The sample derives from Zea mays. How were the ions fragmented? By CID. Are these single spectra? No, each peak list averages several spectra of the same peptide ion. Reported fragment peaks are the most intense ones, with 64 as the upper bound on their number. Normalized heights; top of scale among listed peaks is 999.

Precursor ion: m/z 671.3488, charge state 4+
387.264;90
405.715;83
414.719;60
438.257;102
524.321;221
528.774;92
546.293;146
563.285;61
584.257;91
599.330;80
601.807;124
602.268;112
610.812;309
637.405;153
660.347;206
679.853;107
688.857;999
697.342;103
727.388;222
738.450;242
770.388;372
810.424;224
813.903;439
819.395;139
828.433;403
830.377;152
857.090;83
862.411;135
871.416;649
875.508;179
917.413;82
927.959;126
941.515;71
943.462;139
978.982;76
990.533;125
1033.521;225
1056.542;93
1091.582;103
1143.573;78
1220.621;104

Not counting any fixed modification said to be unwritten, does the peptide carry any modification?
None.

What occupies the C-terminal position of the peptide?
Arginine, symbol R.

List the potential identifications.
  ILKDEQTLDSYGVETDHTIHLVR - 99%

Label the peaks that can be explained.
387.26: y3; 524.32: y4; 637.41: y5; 738.45: y6; 875.51: y7; 438.26: y7++; 990.53: y8; 1091.58: y9; 546.29: y9++; 1220.62: y10; 610.81: y10++; 660.35: y11++; 688.86: y12++; 770.39: y13++; 813.90: y14++; 871.42: y15++; 927.96: y16++; 819.40: y21+++; 857.09: y22+++; 599.33: b5; 727.39: b6; 828.43: b7; 414.72: b7++; 941.52: b8; 1056.54: b9; 528.77: b9++; 1143.57: b10; 601.81: y10-H2O++; 679.85: y12-H2O++; 862.41: y15-H2O++; 810.42: b7-H2O; 405.72: b7-H2O++; 563.29: b10-H2O++